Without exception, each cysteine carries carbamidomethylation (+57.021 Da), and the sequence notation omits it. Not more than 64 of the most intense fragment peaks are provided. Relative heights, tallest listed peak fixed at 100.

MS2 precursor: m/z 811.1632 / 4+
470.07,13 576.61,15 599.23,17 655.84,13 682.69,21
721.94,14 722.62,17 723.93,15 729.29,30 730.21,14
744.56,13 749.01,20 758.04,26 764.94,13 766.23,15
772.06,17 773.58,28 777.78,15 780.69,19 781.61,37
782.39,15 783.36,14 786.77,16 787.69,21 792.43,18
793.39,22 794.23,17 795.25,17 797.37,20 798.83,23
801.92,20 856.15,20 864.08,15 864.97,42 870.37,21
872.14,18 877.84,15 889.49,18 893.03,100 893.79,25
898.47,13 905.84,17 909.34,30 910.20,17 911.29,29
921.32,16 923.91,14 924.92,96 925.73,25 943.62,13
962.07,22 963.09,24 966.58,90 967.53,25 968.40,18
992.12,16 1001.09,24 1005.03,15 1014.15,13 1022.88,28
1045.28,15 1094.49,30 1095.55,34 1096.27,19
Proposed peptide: DPQEPIMKEEIFGPVLTVYVYPDDKYR (90%)
PTMs: none; Elemental formula: C150H225N33O45S; Precursor error: +5.7 ppm; Cleavages seen: 6 of 26; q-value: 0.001; Measured neutral mass: 3240.624 Da; Residues the ladder does not order: D1-E4, P5-I11, P14-Y19, V20-Y21, P22-R27
Explained peaks: 893.03 = y(15) 2+, 924.92 = y(23) 3+, 966.58 = y(16) 2+, 1094.49 = b(19) 2+, 729.29 = b(12) 2+, 758.04 = b(13) 2+, 793.39 = y(6), 655.84 = b(11) 2+

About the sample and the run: Protease used: trypsin. These are CID spectra. Fragment tolerance: 0.5 m/z.